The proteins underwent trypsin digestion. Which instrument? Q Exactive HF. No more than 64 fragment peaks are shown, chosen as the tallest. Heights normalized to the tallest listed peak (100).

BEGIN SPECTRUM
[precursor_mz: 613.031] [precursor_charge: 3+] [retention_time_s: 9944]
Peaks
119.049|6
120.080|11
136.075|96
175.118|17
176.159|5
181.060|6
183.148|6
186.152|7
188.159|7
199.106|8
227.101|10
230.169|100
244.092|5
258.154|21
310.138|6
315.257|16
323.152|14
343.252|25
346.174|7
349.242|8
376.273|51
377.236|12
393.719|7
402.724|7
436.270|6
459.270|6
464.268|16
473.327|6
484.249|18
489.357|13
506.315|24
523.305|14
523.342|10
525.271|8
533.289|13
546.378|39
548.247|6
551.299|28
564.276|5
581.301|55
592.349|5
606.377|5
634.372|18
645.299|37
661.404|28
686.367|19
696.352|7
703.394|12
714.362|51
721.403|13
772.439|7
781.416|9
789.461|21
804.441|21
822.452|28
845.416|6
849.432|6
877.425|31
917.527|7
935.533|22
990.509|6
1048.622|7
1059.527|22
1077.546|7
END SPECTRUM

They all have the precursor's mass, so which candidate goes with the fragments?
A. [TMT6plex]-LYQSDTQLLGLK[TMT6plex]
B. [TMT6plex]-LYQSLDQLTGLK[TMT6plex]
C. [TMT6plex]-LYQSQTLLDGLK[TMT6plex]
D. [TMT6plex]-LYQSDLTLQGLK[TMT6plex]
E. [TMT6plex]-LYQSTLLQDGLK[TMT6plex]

Chosen: E ([TMT6plex]-LYQSTLLQDGLK[TMT6plex]).

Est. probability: 0.99
Marked peaks:
m/z 376.273: y1
m/z 489.357: y2
m/z 546.378: y3
m/z 661.404: y4
m/z 789.461: y5
m/z 343.252: b1
m/z 506.315: b2
m/z 634.372: b3
m/z 721.403: b4
m/z 822.452: b5
m/z 935.533: b6
m/z 1048.622: b7
m/z 772.439: y5-NH3
m/z 703.394: b4-H2O
m/z 804.441: b5-H2O
m/z 917.527: b6-H2O
m/z 315.257: a1
m/z 606.377: a3
m/z 244.092: internal QD
m/z 136.075: imm(Y)
m/z 230.169: tag ion